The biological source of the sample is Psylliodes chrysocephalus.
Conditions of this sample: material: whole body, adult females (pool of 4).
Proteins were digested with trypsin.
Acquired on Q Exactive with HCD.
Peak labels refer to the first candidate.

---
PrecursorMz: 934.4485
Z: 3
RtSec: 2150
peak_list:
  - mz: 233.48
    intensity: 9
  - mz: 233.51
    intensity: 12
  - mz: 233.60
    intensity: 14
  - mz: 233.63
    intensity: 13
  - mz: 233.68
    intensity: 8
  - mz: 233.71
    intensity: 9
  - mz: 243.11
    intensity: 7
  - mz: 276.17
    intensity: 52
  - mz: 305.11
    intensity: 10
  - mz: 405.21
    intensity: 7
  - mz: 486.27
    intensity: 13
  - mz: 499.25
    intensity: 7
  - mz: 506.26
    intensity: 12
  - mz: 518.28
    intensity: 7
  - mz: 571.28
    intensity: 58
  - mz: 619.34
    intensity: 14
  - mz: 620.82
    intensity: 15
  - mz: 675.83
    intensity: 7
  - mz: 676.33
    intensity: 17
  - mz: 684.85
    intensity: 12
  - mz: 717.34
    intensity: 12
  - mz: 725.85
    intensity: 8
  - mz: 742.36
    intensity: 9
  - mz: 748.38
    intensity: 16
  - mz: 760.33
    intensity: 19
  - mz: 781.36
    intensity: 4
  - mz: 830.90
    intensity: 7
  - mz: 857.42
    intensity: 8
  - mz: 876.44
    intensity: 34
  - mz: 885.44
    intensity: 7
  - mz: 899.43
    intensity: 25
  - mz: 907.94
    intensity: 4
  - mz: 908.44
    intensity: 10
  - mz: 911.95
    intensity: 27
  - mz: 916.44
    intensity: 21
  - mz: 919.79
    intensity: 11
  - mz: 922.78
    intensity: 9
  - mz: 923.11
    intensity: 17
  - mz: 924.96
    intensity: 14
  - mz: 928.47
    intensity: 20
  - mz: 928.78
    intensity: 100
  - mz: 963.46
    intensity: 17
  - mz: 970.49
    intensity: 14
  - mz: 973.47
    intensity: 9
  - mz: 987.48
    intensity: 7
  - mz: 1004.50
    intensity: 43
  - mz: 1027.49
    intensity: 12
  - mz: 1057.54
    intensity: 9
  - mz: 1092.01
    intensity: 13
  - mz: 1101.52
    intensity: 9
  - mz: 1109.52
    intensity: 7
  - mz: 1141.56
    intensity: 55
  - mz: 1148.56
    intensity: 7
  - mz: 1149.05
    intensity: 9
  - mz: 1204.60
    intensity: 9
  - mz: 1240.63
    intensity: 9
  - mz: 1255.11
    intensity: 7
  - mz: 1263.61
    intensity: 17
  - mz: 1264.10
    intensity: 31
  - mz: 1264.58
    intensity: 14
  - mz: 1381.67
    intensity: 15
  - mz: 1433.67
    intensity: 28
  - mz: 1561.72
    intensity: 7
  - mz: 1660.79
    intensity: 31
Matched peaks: 928.78: parent-17^3 | 571.28: y9^2 | 1141.56: y9 | 276.17: y2 | 1004.50: y8 | 876.44: y7 | 1660.79: b14 | 1264.10: b21^2 13C | 1433.67: b12 | 899.43: b15^2 | 916.44: y15^2 | 928.47: parent-18^3 | 963.46: b16^2 | 676.33: y11-17^2 | 1263.61: b21^2 | 748.38: y6 | 620.82: y10^2 | 619.34: y5 | 970.49: b8 | 486.27: int SLRE | 1092.01: b18^2 | 506.26: y4 | 684.85: y11^2 | 1027.49: b17^2 | 717.34: b12^2 | 742.36: y12^2 | 1240.63: y10 | 1204.60: b10 | 1057.54: b9 | 857.42: b7 | 499.25: int QQEL | 987.48: y8-17 | 1561.72: b13 | 405.21: y3 | 675.83: y11-18^2 | 1148.56: b19^2 | 243.11: b2 | 830.90: b14^2 | 781.36: b13^2
Shortlist: {"NQSLREELSFNDQVHQQELTETR": "90%"}
PTMs: none; Source protein: Lamin (PSYICH_LOCUS3194, A0A9P0CK42); Location: 197-219; Organism: Psylliodes chrysocephalus